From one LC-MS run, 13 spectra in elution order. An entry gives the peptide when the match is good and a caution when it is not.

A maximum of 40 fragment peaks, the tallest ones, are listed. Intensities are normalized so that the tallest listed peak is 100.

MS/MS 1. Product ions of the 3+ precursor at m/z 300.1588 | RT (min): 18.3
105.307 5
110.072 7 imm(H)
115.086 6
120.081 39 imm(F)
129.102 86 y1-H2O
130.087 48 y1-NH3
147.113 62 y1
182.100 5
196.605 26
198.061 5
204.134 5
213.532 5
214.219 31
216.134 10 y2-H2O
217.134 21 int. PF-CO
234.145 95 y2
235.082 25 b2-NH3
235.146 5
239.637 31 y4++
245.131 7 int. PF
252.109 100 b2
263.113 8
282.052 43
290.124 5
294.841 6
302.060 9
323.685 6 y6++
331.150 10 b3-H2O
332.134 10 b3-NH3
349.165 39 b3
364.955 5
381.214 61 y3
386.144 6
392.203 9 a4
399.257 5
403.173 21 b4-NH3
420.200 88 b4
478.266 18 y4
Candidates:
* NHPAPFSK via the M+1 peak (0.99)
Calculated mass: 896.4505 Da

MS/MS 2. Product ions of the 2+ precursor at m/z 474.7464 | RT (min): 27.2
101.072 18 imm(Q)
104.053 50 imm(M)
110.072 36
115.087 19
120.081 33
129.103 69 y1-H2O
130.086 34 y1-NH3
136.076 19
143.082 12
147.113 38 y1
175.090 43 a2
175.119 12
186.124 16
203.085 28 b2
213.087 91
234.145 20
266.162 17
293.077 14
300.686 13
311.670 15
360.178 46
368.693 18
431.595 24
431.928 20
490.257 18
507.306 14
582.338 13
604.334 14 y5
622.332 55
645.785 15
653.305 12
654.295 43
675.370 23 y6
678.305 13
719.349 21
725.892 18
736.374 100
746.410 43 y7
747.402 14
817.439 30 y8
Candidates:
* MAAAESQLK (0.99)
Calculated mass: 947.4746 Da

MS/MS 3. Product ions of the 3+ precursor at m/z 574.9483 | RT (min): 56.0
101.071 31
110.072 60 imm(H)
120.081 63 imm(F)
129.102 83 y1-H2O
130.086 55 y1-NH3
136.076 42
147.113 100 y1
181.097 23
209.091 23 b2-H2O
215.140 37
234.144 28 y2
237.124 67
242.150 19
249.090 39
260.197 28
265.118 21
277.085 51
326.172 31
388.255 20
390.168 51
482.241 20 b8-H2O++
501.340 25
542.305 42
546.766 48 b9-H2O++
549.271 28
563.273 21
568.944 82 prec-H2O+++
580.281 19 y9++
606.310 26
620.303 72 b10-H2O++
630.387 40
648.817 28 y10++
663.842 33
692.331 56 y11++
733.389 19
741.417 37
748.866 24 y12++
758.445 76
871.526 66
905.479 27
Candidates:
* EPLSHRFNEFMTSK (0.90)
Calculated mass: 1721.8195 Da

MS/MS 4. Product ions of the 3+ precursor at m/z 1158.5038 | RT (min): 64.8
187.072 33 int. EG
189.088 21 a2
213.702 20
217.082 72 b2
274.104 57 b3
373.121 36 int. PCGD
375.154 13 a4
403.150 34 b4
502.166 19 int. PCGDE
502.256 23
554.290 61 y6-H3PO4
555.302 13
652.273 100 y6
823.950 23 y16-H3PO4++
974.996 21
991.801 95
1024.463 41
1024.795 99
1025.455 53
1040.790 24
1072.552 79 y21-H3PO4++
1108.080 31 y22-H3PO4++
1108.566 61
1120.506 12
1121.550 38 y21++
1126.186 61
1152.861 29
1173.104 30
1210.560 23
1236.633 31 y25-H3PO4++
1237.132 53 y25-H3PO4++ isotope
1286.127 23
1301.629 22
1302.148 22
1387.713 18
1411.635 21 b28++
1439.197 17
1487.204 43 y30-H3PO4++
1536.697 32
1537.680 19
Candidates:
* SEGEPCGDEGAEAPVEGDIHYQRGGAPLPPSGS[Phospho]K (0.35)
* SEGEPCGDEGAEAPVEGDIHYQRGGAPLPPS[Phospho]GSK (0.25)
Localization is not certain.

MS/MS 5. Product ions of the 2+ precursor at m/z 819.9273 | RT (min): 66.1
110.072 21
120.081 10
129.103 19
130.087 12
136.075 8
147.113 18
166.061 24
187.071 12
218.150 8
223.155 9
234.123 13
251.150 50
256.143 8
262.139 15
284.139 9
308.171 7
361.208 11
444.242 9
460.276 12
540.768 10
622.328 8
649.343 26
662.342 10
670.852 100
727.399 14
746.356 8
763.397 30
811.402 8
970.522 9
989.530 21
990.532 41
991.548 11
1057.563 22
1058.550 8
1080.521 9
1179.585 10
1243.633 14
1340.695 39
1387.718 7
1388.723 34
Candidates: unknown

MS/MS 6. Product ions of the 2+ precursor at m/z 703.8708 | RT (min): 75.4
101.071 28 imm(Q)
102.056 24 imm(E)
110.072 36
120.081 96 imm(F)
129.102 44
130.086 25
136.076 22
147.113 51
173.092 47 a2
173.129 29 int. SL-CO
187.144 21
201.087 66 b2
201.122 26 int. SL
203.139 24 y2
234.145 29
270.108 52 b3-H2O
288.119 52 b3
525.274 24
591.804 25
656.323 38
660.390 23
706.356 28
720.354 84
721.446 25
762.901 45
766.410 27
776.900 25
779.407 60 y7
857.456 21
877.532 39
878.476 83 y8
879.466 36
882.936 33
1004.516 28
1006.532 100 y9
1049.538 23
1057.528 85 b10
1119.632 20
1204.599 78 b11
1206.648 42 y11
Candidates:
* AESLQVTRGDFLA (0.99)
Calculated mass: 1405.7201 Da
Cleavage: one end was not made by the enzyme

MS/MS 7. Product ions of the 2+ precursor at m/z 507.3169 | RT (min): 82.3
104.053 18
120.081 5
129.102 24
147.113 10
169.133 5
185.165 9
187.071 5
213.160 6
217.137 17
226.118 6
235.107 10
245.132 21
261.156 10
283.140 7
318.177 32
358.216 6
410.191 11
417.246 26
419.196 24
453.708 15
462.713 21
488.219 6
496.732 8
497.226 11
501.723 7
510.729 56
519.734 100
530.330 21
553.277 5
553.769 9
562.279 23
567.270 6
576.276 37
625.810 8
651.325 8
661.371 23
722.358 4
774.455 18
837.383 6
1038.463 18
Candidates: no peptide assigned

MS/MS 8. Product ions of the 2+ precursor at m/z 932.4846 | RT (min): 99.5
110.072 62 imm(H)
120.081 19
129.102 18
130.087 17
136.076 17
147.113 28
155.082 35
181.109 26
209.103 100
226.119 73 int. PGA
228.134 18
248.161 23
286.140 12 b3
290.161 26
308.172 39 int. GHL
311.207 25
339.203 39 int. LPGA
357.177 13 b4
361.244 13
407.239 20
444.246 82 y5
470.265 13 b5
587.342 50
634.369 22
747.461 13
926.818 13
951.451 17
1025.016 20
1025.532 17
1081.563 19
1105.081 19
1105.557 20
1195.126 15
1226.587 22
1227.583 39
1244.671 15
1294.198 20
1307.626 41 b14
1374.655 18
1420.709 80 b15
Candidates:
* VADALASAAGHLDDLPGALS (0.70)

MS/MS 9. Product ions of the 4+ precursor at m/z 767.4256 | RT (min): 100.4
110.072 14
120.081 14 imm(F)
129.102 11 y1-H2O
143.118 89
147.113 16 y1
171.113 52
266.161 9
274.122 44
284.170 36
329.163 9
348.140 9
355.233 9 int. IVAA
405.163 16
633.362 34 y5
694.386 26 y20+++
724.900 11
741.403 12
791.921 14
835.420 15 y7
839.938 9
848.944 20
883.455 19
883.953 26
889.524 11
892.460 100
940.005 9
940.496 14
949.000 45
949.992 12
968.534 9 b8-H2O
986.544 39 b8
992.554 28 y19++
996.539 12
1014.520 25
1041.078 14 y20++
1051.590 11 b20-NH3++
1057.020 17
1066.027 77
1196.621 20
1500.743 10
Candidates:
* IVRITW[Oxidation]SNPPAQGARIVAATLSDPELFK (0.35)

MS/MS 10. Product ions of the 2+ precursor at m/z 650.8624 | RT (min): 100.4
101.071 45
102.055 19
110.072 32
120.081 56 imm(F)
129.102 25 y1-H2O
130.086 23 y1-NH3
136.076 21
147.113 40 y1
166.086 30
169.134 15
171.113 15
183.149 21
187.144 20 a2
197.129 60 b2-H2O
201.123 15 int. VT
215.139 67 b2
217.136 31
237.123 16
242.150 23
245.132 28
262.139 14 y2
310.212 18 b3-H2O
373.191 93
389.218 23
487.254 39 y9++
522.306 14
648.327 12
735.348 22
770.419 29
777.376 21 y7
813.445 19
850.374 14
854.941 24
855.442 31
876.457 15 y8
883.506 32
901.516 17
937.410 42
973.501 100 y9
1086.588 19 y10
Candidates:
* ITLPVD[Dehydrated]FVTADK (0.50)
* ITLPVDFVT[Dehydrated]ADK (0.30)
* ITLPVDFVTAD[Dehydrated]K (0.05)
Localization is not certain.

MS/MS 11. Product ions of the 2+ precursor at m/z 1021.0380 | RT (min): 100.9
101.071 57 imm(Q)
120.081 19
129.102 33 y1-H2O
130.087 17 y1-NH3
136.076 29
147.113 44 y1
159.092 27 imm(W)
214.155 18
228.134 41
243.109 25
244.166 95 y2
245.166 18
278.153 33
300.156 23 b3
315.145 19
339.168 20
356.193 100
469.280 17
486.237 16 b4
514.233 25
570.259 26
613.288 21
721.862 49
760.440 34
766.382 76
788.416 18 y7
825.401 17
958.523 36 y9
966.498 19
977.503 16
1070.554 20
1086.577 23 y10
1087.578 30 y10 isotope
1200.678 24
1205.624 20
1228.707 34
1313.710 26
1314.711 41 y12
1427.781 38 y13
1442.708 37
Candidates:
* LGEWQLN[Deamidated]LQGINESTIPK (0.90)
* LGEWQLNLQ[Deamidated]GINESTIPK (0.05)
Localization is not certain.
Calculated mass: 2040.0528 Da

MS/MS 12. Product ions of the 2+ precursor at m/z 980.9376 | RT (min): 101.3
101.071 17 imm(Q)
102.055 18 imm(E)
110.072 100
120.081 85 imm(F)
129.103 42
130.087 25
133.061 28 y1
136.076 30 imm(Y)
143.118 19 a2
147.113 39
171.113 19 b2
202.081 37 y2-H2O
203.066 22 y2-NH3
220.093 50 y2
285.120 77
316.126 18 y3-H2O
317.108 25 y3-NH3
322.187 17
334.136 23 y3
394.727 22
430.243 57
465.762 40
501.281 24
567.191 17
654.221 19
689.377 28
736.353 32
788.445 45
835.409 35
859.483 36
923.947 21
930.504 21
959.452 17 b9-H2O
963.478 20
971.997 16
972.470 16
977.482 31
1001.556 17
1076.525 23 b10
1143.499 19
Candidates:
* GILGYTEDQVVSCDFNSN (0.90)
Calculated mass: 1959.8520 Da
Cleavage: one end was not made by the enzyme

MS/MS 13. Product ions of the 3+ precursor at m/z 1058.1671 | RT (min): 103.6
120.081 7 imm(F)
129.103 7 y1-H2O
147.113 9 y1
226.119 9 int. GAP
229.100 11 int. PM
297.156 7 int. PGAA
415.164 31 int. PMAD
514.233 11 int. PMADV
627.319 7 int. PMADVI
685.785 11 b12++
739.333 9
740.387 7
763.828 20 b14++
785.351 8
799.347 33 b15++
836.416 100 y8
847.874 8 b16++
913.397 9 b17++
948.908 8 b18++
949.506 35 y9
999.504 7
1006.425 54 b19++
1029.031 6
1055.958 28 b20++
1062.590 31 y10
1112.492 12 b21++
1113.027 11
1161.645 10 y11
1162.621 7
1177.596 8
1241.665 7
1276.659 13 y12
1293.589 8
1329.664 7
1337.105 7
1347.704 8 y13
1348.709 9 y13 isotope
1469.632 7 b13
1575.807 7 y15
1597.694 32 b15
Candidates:
* DCFIVYQGH[Oxidation]HGD[Dehydrated]VGAPMADVILPGAAYTEK (0.20)
* DCFIVYQGHH[Oxidation]GD[Dehydrated]VGAPMADVILPGAAYTEK (0.20)
Localization is not certain.

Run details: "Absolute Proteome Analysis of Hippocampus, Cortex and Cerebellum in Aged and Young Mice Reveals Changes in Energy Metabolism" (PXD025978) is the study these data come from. The sample material stems from Mus musculus. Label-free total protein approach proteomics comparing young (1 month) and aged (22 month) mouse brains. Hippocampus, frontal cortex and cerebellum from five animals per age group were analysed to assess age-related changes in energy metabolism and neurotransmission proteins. Sample details: strain: C57BL/10J; extract: SDS lysate, MED FASP LysC and trypsin digest. Enzymatic digestion was performed using trypsin. Acquisition details: instrument Q Exactive HF, fragmentation HCD.